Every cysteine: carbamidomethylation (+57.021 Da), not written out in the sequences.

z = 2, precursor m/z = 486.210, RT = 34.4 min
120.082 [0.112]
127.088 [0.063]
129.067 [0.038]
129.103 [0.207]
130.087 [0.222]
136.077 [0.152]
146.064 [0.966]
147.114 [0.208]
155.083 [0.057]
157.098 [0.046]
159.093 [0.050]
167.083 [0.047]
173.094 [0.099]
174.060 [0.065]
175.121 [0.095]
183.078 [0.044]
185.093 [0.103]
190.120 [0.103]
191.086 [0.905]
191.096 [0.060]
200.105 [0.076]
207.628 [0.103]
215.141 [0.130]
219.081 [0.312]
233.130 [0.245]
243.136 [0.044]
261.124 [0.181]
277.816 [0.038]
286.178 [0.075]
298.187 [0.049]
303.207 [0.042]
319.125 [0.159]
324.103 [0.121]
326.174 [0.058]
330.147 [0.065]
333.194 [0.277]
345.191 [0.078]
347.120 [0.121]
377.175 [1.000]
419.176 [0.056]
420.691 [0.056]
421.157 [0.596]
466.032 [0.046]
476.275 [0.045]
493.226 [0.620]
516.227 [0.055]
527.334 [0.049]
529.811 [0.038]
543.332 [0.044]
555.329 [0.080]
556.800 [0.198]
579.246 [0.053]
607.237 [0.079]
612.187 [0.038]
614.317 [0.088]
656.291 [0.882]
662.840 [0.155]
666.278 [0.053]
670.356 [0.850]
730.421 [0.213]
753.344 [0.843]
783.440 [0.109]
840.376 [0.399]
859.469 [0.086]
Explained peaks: {"147.114": "y(1)", "333.194": "y(2)", "493.226": "y(3)", "656.291": "y(4)", "753.344": "y(5)", "377.175": "y(5)++", "840.376": "y(6)", "420.691": "y(6)++", "219.081": "b(2)", "129.103": "y(1)-H2O", "130.087": "y(1)-NH3", "191.086": "a(2)", "157.098": "internal SP-CO", "167.083": "internal SP-H2O", "185.093": "internal SP", "233.130": "internal PY-CO", "261.124": "internal PY", "319.125": "internal CW-CO", "324.103": "internal YC", "347.120": "internal CW", "421.157": "internal PYC", "607.237": "internal PYCW", "136.077": "imm Y", "159.093": "imm W"}
Likeliest peptide: MSPYCWK
Confidence in the match: confident
Formula: C44H62N10O11S2
Share of listed intensity explained: 62%
Cleavages seen: 6 of 6
Protein's organism: Trichoplusia ni
Residues the ladder does not order: none

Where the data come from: The specimen is from Trichoplusia ni. Recorded for this sample: strain: High Five cells; material: purified recombinant human UBR4/KCMF1/CALM1 complex with copurified insect proteins; extract: HisTrap affinity and size-exclusion purification. The sample was digested using trypsin. Instrument: Orbitrap Exploris 480, HCD.